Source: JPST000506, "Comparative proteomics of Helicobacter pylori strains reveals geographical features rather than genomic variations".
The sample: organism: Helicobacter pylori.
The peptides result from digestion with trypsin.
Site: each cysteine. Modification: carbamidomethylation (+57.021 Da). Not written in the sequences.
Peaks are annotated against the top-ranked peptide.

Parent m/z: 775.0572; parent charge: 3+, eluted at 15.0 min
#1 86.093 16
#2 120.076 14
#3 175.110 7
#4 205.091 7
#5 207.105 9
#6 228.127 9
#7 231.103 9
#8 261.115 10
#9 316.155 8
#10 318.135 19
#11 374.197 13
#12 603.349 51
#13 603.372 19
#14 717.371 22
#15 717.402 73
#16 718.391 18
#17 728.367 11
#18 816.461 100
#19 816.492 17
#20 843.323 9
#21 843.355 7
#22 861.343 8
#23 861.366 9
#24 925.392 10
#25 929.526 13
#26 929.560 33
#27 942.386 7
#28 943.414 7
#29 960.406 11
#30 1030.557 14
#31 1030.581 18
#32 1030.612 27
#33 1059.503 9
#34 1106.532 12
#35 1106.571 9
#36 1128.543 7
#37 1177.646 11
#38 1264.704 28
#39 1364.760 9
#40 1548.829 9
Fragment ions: 603.372 -> y5; 717.402 -> y6 +N; 816.461 -> y7 +V; 929.560 -> y8 +L; 1030.612 -> y9 +T; 1264.704 -> y11 +SF; 861.366 -> b8; 1059.503 -> b10 +VV; 843.355 -> b8-18; 943.414 -> b9-17; 1128.543 -> b11-18
Candidates:
1. LNSTEDNSVVSFTLVNPFALR (prob. 90%)
PTMs: none; Precursor mass error: -15.4 ppm; Intensity explained: 46%